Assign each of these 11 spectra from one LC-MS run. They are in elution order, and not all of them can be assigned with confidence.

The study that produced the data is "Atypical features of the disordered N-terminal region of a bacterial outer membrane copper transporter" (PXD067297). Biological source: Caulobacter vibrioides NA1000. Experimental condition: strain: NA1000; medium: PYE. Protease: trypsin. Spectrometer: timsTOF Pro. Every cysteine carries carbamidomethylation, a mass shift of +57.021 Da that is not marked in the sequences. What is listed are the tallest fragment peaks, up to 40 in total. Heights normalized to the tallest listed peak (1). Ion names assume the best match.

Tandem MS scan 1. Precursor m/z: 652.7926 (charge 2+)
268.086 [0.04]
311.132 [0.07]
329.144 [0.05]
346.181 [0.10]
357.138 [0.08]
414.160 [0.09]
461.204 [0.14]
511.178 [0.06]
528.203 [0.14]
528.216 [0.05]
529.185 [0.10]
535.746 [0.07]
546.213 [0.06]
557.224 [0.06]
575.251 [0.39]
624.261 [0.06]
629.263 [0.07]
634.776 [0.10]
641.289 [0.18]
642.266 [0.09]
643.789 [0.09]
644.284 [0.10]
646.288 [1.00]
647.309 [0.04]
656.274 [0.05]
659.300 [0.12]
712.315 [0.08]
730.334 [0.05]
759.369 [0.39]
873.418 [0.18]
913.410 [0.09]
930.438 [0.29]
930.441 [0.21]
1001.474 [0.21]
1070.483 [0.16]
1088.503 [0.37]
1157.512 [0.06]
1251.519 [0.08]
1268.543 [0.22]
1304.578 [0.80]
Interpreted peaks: 346.181: y3 +NGR, 461.204: y4 +D, 575.251: y5 +N, 646.288: y6 +A, 759.369: y7 +L, 873.418: y8 +N, 930.438: y9 +G, 1001.474: y10 +A, 1088.503: y11 +S, 546.213: b6, 659.300: b7 +L, 730.334: b8 +A, 629.263: y6-NH3, 913.410: y9-NH3, 1070.483: y11-H2O, 535.746: y11-H2O^2, 1157.512: y12-H2O, 357.138: b4-H2O, 414.160: b5-H2O, 528.203: b6-H2O, 529.185: b6-NH3, 641.289: b7-H2O, 642.266: b7-NH3, 712.315: b8-H2O, 643.789: parent-H2O^2, 644.284: parent-NH3^2, 1304.578: parent
First choice: Q[Deamidated]SSAGNLANDNGR
Match probability: 95%
Modifications: deamidation on Q1 | Elemental formula: C49H81N19O23 | Matched intensity: 83% | Source protein: TonB dependent receptor (CCNA_03615, A0A0H3CDK2) | Taxon: Caulobacter vibrioides

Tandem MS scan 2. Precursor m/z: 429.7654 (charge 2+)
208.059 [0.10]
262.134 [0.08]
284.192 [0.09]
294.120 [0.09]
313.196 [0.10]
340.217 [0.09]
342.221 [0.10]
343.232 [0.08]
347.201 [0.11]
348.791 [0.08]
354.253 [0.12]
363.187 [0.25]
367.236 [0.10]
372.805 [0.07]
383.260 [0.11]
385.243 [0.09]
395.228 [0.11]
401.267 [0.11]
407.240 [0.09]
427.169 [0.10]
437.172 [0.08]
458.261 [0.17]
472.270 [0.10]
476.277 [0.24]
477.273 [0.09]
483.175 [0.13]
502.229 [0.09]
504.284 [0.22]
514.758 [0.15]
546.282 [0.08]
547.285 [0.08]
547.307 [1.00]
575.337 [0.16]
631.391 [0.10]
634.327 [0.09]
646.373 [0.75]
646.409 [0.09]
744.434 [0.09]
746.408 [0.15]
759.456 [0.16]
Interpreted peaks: 363.187: y3 +TDK, 476.277: y4 +L, 547.307: y5 +A, 646.373: y6 +V, 759.456: y7 +I, 383.260: b4, 458.261: y4-H2O, 385.243: int. VALT
First choice: VIVALTDK
Match probability: 99%
Modifications: none | Elemental formula: C39H71N9O12 | Matched intensity: 46% | Source protein: MarR-family transcriptional regulator (CCNA_00962, A0A0H3C6T1) | Taxon: Caulobacter vibrioides

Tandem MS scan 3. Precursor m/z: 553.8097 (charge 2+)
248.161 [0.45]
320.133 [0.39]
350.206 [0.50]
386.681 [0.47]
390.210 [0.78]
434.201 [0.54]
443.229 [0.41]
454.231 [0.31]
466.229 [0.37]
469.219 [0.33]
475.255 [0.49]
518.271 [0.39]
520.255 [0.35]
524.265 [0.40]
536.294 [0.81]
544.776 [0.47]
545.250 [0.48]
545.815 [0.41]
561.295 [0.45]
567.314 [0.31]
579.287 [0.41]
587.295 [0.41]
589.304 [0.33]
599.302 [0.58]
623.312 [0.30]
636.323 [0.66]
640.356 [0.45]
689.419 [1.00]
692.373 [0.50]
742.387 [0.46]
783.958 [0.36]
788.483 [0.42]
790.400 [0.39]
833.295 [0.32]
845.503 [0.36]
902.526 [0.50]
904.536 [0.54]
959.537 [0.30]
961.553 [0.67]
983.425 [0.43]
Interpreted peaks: 248.161: y2 +TK, 689.419: y6, 788.483: y7 +V, 845.503: y8 +G, 902.526: y9 +G, 959.537: y10 +G
First choice: FGGGVINLTTK
Match probability: 99%
Modifications: none | Elemental formula: C50H83N13O15 | Matched intensity: 16% | Source protein: TonB-dependent receptor (CCNA_00170, A0A0H3C649) | Taxon: Caulobacter vibrioides | Specificity: one end was not made by the enzyme

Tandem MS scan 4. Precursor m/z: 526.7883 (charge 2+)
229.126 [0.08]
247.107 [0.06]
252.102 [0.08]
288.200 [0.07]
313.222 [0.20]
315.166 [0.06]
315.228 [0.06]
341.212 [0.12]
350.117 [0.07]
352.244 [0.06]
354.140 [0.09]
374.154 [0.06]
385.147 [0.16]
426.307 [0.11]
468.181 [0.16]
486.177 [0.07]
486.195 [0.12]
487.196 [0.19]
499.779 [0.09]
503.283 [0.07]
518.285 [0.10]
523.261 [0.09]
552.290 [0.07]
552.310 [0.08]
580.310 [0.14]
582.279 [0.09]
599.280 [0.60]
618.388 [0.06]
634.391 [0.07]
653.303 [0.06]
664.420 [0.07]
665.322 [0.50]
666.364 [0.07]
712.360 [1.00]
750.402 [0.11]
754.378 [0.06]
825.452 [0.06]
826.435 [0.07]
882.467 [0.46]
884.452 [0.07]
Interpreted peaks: 385.147: y3 +DHN, 486.195: y4 +T, 599.280: y5 +I, 712.360: y6 +L, 825.452: y7 +I, 882.467: y8 +G, 468.181: y4-H2O, 354.140: int. TDH
First choice: GIGILITDHN
Match probability: 99%
Modifications: none | Elemental formula: C46H77N13O15 | Matched intensity: 45% | Source protein: Lipopolysaccharide export system ATP-binding protein LptB (CCNA_03714, A0A0H3CCX7) | Taxon: Caulobacter vibrioides | Specificity: one end was not made by the enzyme

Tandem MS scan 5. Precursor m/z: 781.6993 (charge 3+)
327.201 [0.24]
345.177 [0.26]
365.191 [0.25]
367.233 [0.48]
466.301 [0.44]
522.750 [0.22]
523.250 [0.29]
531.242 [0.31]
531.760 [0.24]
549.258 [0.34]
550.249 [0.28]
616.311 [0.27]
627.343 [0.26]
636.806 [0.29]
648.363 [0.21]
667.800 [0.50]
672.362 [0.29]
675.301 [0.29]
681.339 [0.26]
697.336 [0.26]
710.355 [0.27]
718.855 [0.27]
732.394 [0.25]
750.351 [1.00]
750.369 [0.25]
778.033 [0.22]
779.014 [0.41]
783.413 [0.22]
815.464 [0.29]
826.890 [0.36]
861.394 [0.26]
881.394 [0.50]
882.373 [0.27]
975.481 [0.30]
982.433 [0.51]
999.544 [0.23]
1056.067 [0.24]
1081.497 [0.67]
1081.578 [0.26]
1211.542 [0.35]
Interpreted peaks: 750.351: y7, 881.394: y8 +M, 982.433: y9 +T, 345.177: b3 +TDK, 531.242: b5 +GE, 975.481: b9, 531.760: b10^2 +S, 681.339: b13^2 +ADL, 522.750: b10-H2O^2, 523.250: b10-NH3^2
First choice: TDKGEAPIYSADLTMGANFADR
Match probability: 90%
Modifications: none | Elemental formula: C100H155N27O36S | Matched intensity: 30% | Source protein: TonB-dependent receptor (CCNA_02910, A0A0H3CBS1) | Taxon: Caulobacter vibrioides | Specificity: one end was not made by the enzyme

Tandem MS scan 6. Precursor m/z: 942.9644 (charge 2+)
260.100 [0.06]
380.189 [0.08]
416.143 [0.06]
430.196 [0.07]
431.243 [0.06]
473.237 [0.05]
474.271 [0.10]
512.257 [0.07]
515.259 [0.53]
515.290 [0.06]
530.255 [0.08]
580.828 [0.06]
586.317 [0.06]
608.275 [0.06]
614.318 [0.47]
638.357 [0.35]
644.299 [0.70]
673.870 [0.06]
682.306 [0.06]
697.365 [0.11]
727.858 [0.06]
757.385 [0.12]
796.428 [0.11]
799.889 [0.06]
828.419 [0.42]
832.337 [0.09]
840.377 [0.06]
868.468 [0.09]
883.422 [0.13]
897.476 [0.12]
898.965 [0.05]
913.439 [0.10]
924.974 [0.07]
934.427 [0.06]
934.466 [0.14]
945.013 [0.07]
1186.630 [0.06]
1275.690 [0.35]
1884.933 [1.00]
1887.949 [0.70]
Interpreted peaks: 515.259: y4, 644.299: y5 +E, 757.385: y6 +L, 828.419: y7 +A, 530.255: b6, 934.466: parent-NH3^2, 1884.933: parent, 416.143: int. NGED
First choice: GSASLNGEDLLALEPNER
Match probability: 90%
Modifications: none | Elemental formula: C78H129N23O31 | Matched intensity: 44% | Source protein: ATP-dependent transporter SufC (sufC, A0A0H3C8K7) | Taxon: Caulobacter vibrioides | Specificity: one end was not made by the enzyme

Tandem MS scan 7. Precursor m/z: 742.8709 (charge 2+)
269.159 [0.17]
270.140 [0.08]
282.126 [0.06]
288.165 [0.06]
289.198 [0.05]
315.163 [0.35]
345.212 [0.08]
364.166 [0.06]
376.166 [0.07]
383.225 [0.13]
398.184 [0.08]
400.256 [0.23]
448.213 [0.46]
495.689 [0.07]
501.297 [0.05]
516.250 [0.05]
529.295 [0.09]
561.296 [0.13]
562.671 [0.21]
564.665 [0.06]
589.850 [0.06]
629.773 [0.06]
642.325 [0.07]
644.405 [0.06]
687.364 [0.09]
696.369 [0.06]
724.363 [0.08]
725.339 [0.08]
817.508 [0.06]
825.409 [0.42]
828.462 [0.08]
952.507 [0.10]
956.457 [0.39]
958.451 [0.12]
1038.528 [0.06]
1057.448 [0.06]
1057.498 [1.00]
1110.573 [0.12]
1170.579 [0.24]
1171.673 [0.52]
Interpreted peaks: 448.213: y4, 561.296: y5 +L, 724.363: y6 +Y, 825.409: y7 +T, 956.457: y8 +M, 1057.498: y9 +T, 1170.579: y10 +I, 642.325: y11^2 +L, 315.163: b4, 529.295: b6 +IT, 501.297: a6
First choice: GGSLITMTYLGSER
Match probability: 99%
Modifications: none | Elemental formula: C63H105N17O22S | Matched intensity: 52% | Source protein: Enoyl-[acyl-carrier-protein] reductase [NADH] (fabI, A0A0H3CEH0) | Taxon: Caulobacter vibrioides | Specificity: one end was not made by the enzyme

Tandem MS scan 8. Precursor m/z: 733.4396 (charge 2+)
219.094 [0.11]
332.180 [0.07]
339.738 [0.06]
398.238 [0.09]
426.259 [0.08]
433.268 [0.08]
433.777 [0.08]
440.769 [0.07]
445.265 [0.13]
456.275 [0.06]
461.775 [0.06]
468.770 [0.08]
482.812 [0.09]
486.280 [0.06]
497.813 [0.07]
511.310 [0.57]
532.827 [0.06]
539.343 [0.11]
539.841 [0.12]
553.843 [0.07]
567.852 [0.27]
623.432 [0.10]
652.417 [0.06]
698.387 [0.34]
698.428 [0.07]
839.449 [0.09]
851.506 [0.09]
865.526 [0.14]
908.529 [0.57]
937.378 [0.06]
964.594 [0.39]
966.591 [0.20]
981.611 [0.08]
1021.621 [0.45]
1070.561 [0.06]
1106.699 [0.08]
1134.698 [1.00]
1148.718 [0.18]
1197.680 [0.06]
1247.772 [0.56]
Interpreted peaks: 851.506: y8, 426.259: y8^2, 964.594: y9 +L, 482.812: y9^2, 539.343: y10^2 +L, 1247.772: y12 +AV, 461.775: b9-NH3^2, 539.841: y10^2 iso1
First choice: ESAVLLGLRPVPGR at M+2
Match probability: 25%
Competing matches: anything else, 75%

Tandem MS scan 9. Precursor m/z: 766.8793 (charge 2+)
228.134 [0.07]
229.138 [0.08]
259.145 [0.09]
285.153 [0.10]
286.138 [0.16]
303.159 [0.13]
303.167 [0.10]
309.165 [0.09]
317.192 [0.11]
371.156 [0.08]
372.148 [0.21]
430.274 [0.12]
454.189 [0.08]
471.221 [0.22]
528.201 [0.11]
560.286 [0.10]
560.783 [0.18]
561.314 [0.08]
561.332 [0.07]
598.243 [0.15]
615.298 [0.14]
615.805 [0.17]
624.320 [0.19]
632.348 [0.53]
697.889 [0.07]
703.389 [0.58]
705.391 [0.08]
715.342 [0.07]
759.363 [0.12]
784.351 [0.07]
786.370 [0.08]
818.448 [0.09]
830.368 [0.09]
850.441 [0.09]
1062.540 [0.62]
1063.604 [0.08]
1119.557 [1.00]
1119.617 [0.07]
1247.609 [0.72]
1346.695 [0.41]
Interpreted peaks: 317.192: y3 +AAR, 430.274: y4 +L, 561.314: y5 +M, 632.348: y6 +A, 703.389: y7 +A, 1062.540: y10 +PDF, 1119.557: y11 +G, 560.286: y11^2, 1247.609: y12 +Q, 624.320: y12^2, 1346.695: y13 +V, 286.138: b3 +ADV, 471.221: b5 +QG, 830.368: b8 +PDF, 615.298: y12-H2O^2, 615.805: y12-NH3^2, 454.189: b5-NH3, 228.134: int. VQ, 285.153: int. VQG
First choice: ADVQGPDFAAMLAAR
Match probability: 99%
Modifications: none | Elemental formula: C66H105N19O21S | Matched intensity: 72% | Source protein: Histidine phosphotransferase ChpT (chpT, A0A0H3CDR5) | Taxon: Caulobacter vibrioides | Specificity: one end was not made by the enzyme

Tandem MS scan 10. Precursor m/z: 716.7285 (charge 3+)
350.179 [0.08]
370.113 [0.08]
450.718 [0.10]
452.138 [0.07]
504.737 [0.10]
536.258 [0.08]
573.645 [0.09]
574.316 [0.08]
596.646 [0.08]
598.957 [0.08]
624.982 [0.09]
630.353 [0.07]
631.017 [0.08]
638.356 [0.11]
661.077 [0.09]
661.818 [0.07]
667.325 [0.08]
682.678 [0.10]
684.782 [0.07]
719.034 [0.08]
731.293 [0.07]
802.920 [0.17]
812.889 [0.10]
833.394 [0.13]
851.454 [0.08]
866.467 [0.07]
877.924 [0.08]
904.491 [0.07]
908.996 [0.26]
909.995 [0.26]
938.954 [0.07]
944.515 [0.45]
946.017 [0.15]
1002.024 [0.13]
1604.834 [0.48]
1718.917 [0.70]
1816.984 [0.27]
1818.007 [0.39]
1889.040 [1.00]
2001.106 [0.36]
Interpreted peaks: 866.467: b9, 1604.834: b16, 802.920: b16^2, 1816.984: b18 +LV, 908.996: b18^2, 944.515: b19^2 +A, 2001.106: b20 +L
First choice: SSLLHSAGLLERPDAGLVALE
Match probability: 60%
Competing matches: anything else, 40%

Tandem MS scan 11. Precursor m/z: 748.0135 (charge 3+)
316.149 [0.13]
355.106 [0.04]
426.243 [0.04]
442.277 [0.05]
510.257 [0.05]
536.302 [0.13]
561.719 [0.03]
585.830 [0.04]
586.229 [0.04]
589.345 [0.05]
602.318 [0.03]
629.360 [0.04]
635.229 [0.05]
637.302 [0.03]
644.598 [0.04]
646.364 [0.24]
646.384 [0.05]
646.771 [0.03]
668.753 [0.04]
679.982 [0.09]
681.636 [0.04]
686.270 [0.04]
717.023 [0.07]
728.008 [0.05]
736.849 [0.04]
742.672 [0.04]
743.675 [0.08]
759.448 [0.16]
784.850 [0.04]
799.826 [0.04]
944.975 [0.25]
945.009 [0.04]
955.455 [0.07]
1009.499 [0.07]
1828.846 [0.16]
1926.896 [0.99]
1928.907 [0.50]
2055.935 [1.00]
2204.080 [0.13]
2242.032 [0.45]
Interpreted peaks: none
First choice: not identified